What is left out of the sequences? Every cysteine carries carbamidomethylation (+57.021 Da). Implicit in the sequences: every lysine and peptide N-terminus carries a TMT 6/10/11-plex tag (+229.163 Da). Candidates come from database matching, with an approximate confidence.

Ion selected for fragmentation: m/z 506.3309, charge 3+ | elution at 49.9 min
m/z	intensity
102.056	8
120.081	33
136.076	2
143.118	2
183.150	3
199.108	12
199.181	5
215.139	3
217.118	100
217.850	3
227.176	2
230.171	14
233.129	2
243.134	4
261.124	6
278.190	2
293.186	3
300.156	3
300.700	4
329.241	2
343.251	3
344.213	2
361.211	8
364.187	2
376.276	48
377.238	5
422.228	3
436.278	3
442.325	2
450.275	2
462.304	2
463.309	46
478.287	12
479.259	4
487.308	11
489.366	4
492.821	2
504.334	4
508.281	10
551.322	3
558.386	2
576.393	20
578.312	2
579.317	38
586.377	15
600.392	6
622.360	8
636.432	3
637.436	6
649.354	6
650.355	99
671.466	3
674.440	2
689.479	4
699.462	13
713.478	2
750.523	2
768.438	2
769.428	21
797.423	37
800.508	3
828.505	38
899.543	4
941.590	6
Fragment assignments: y1 (376.276) | y2 (463.309) | b6 (828.505) | y3 (576.393) | b4 (586.377) | intact tag (230.171) | b5 (699.462) | imm(E) (102.056) | b7 (941.590) | y4 (689.479) | y5-18 (800.508) | int(GLE) (300.156) | y4-18 (671.466) | b1 (329.241) | y3-18 (558.386) | b2 (442.325)
Candidate: VLSGLEILSK
Probability: 99%
Could also be: none in contention
Molecular formula: C64[13C]8H127N13[15N]2O19
Theoretical neutral mass: 1515.9642 Da
Intensity explained: 31%
Backbone bonds with an ion: 8 of 9
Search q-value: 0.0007
Protein: Phosphatidylinositol 3,4,5-trisphosphate 5-phosphatase 2 (Inppl1, Q9WVR3)
Protein positions: 225-234
Order taken from the database: S3-G4

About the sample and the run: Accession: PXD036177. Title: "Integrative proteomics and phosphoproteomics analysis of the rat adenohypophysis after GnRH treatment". The sample was sourced from Rattus norvegicus. Conditions of this sample: material: adenohypophysis; multiplexed conditions: negative control and GnRH (gonadorelin) treated. The peptides come from proteins digested with trypsin. The measurements used Q Exactive HF as the mass spectrometer and HCD for fragmentation.